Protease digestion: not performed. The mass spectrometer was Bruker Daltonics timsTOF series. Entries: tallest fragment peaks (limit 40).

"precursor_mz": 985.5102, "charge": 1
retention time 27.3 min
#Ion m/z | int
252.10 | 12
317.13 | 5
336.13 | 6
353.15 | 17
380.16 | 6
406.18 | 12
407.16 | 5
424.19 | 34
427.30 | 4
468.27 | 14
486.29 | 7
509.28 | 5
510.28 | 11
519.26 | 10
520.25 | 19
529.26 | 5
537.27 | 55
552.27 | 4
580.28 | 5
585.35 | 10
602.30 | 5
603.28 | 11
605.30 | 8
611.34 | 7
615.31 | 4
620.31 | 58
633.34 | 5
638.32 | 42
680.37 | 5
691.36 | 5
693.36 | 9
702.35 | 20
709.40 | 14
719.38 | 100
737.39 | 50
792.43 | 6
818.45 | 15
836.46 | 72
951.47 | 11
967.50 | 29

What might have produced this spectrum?
  NHTALTVVM (confidence 99%)

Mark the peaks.
m/z 252.10: b2
m/z 353.15: b3
m/z 406.18: b4-18
m/z 407.16: b4-17
m/z 424.19: b4
m/z 509.28: a5
m/z 519.26: b5-18
m/z 520.25: b5-17
m/z 537.27: b5
m/z 620.31: b6-18
m/z 633.34: y6
m/z 638.32: b6
m/z 709.40: a7
m/z 719.38: b7-18
m/z 737.39: b7
m/z 818.45: b8-18
m/z 836.46: b8
m/z 967.50: prec-18

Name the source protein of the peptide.
Trifunctional purine biosynthetic protein adenosine-3 (GART, P22102), residues 331 to 339.